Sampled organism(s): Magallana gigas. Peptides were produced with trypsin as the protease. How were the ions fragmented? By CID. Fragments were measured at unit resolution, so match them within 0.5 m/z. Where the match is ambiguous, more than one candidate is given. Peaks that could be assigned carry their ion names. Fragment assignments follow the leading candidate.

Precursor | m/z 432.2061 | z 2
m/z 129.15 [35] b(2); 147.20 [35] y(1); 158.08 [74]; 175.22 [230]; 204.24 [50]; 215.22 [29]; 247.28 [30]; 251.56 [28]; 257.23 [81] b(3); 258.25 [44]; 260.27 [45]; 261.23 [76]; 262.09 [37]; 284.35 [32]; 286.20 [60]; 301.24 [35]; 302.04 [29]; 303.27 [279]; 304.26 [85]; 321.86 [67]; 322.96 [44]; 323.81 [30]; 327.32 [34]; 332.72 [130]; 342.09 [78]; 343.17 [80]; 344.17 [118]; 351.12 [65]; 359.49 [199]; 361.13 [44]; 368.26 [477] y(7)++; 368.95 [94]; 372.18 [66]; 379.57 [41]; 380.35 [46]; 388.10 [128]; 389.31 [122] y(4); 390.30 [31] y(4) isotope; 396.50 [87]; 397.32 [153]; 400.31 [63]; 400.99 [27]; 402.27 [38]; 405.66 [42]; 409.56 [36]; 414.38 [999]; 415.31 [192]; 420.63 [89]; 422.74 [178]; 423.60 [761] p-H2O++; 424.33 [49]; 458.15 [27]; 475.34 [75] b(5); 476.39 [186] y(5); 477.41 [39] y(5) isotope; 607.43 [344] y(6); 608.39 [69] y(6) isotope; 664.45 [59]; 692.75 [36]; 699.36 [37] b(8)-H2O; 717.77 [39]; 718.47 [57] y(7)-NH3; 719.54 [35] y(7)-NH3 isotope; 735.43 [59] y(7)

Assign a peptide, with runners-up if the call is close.
GAQMSGGQK
Est. probability: 98%

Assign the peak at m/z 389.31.
At m/z 389.31: y(4), corresponding to the last 4 residues (GGQK), charge 1+.

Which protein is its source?
Glycoprotein-N-acetylgalactosamine 3-beta-galactosyltransferase 1 (CGI_10015978, K1QWS4), residues 605 to 613 (other genes whose proteins hold it: 4).

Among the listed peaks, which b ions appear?
b2, b3 and b5.